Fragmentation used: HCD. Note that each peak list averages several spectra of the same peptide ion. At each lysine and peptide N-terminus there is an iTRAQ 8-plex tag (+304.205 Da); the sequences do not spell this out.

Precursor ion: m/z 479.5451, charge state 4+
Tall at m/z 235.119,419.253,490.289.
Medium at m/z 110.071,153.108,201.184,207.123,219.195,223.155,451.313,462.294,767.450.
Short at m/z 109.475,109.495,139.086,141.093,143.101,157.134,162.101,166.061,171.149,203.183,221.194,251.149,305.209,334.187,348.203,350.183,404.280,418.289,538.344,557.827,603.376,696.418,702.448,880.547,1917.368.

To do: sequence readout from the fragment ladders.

For precursor m/z 479.5451 and charge 4+: neutral mass 1914.151 Da.

From the C-terminus, the y series, with water plus one proton (19.018) as its origin:
y1 451.313: +432.295 = K(+304.21)
y2 538.344: +87.031 = S
y4 696.418: +158.074 = maybe A + S, or G + T; order not shown
y5 767.450: +71.032 = A
y6 880.547: +113.097 = L/I
Last y -> MH+ (whole peptide): 1034.61 = an unresolved gap

b fragments, read from the N-terminus, starting with one proton (1.007):
b1 419.253: +418.246 = N with the terminal +304.21
b2 490.289: +71.036 = A
b3 603.376: +113.087 = L/I
b4 702.448: +99.072 = V

Across the two ladders, b 702.448 to the complement of y 880.547: 333.17 = an unresolved gap

Sequence with mass gaps: NALV[333.17]LA[158.074]SK. L = Leu or Ile.

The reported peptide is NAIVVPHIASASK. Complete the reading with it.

333.17: VPH, 333.180 by calculation
158.074: SA, 158.069 by calculation
Peptide mass: 1914.151 Da (calculated).

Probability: 99%
Peak annotations:
m/z 110.071: immonium H
m/z 207.123: int. PH-CO
m/z 223.155: int. HI-CO
m/z 235.119: int. PH
m/z 251.149: int. HI
m/z 305.209: tag ion
m/z 334.187: int. VPH
m/z 348.203: int. PHI
m/z 419.253: b1
m/z 451.313: y1
m/z 462.294: a2
m/z 490.289: b2
m/z 538.344: y2
m/z 557.827: y8(2+)
m/z 603.376: b3
m/z 696.418: y4
m/z 702.448: b4
m/z 767.450: y5
m/z 880.547: y6